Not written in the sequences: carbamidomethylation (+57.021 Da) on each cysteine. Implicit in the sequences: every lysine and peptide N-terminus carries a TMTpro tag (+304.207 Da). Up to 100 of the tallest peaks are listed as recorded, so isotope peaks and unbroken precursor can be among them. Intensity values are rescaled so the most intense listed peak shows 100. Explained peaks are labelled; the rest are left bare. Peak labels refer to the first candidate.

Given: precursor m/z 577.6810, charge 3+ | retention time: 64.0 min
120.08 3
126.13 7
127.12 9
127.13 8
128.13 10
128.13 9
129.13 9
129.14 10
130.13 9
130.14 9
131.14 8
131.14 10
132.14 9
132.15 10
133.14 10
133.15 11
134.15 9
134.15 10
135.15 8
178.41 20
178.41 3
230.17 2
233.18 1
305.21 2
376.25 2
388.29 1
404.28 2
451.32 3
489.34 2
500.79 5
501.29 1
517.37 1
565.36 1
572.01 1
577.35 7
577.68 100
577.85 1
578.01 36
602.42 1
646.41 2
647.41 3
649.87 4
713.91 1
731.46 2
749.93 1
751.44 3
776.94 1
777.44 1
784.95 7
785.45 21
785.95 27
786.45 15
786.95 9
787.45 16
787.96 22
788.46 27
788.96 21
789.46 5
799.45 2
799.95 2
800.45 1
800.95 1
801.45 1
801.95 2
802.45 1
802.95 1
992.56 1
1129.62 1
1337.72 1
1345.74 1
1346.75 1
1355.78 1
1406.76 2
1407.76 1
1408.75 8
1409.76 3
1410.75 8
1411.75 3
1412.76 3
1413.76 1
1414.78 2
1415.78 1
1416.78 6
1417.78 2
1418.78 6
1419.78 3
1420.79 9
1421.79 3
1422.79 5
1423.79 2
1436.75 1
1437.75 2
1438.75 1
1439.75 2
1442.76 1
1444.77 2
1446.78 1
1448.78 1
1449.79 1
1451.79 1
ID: unassigned

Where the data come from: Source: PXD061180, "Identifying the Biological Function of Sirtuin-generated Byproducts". Origin (species): Homo sapiens. Recorded for this sample: strain: HCT116; material: cell lysate; extract: soluble fraction after 48-58 °C heat gradient; multiplexed treatments: water control, O-acetyl-ADP-ribose, ADP-ribose, nicotinamide, NAD, AMP (1 mM each). Digestion of the proteins employed trypsin. Instrument: Orbitrap Fusion Lumos, HCD.